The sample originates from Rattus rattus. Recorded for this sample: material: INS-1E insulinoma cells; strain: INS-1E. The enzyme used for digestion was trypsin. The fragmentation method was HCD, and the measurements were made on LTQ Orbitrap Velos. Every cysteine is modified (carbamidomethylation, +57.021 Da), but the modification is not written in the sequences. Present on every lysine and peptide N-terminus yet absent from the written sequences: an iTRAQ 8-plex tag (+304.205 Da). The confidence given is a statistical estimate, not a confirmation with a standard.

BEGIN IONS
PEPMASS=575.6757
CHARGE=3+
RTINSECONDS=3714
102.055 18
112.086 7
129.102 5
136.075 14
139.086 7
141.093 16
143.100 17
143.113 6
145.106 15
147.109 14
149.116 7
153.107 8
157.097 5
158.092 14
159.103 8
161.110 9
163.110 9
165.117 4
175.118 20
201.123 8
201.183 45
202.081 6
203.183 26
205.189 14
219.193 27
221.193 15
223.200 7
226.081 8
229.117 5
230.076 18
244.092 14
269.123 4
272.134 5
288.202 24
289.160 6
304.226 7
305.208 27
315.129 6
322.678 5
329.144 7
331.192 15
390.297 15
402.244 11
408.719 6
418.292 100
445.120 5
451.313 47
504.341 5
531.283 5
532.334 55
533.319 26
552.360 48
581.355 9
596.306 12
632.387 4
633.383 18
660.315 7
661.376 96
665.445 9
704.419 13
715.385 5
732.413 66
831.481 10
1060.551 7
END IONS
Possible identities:
1) INEAVNDLTK: highly likely
PTMs: only the fixed ones
Theoretical neutral mass: 1723.9930 Da
Bonds covered: 8 of 9
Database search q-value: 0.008
From protein: Tetratricopeptide repeat domain 13 (Ttc13, A0A8I5YBY2)
Neutral mass: 1724.005 Da
Peak assignments: 418.29 b1, 661.38 b3, 732.41 b4, 532.33 b2, 552.36 y2, 451.31 y1, 305.21 whole tag, 633.38 a3, 230.08 internal ND, 102.06 imm. E, 390.30 a1, 244.09 internal NE, 704.42 a4, 831.48 b5, 665.45 y3, 201.12 internal DL-CO, 226.08 internal NE-H2O, 1060.55 b7, 329.14 internal VND, 202.08 internal ND-CO, 315.13 internal NEA, 229.12 internal DL, 504.34 a2, 715.39 b4-NH3